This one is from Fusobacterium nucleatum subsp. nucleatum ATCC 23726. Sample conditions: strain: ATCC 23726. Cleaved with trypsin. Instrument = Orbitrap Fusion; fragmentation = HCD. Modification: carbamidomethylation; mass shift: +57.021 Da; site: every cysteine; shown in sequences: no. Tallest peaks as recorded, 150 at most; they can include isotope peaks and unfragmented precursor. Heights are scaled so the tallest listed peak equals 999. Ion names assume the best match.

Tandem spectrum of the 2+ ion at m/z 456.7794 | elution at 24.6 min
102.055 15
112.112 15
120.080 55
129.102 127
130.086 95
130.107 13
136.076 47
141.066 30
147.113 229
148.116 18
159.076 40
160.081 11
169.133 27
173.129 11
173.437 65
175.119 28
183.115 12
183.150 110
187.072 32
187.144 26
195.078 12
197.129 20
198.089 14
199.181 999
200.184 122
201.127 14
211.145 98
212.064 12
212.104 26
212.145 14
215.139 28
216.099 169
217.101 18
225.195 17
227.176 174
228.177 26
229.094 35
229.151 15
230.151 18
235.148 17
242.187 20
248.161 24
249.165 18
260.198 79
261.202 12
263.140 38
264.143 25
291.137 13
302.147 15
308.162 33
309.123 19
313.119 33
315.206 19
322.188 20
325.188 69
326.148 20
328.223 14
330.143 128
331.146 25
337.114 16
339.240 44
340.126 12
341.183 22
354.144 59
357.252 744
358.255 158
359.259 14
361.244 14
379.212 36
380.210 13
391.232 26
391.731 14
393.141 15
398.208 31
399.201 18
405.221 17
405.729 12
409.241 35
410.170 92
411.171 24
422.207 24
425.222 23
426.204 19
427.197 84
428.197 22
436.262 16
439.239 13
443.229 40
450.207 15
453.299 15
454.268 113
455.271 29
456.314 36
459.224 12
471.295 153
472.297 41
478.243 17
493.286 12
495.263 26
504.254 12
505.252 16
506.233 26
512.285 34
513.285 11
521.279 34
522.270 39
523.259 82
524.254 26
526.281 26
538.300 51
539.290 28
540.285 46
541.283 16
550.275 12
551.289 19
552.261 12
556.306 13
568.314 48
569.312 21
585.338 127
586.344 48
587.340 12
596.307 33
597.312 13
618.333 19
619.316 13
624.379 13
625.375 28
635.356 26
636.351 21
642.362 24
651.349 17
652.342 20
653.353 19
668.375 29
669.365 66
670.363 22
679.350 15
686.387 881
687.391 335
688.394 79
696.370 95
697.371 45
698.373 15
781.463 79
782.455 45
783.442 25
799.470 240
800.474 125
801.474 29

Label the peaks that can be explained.
y(1) = 147.113, y(2) = 260.198, y(3) = 357.252, y(4) = 471.295, y(5) = 585.338, y(6) = 686.387, y(7) = 799.470, b(2) = 227.176, b(3) = 328.223, b(5) = 556.306, y(1)-H2O = 129.102, y(1)-NH3 = 130.086, y(2)-H2O = 242.187, y(3)-H2O = 339.240, y(4)-NH3 = 454.268, y(5)-NH3 = 568.314, y(6)-H2O = 668.375, y(6)-NH3 = 669.365, y(7)-H2O = 781.463, y(7)-H2O 2+ = 391.232, b(5)-H2O = 538.300, b(5)-NH3 = 539.290, b(6)-H2O = 635.356, a(2) = 199.181, int. PL-CO = 183.150, int. LT-CO = 187.144, int. LT-H2O = 197.129, int. TN-H2O = 198.089, int. PL = 211.145, int. NP = 212.104, int. LT = 215.139, int. TN = 216.099, int. NN = 229.094, int. NPL = 325.188, int. NNP = 326.148, int. TNN = 330.143, int. TNNP = 427.197, int. LTNN = 443.229, y(1)-H2O 13C = 130.107, y(1) 13C = 148.116, a(2) 13C = 200.184, int. TN 13C = 217.101, b(2) 13C = 228.177, y(2) 13C = 261.202, int. TNN 13C = 331.146, y(3) 13C = 358.255, y(3) 13C2 = 359.259, y(7)-H2O 2+ 13C = 391.731, int. TNNP 13C = 428.197, y(4)-NH3 13C = 455.271, y(4) 13C = 472.297, y(5) 13C = 586.344, y(6)-NH3 13C = 670.363, y(6) 13C = 687.391, y(6) 13C2 = 688.394, y(7) 13C = 800.474, y(7) 13C2 = 801.474

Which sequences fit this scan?
LLTNNPLK
Estimated confidence: very high
Next best: none

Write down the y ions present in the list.
y1, y2, y3, y4, y5, y6 and y7.

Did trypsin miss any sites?
None.

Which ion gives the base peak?
The peak at m/z 199.181 comes from a(2), that is, the first 2 residues (LL), charge 1+, minus CO.

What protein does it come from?
Riboflavin biosynthesis protein RibBA (ribA, D5RAX5), residues 349 to 356.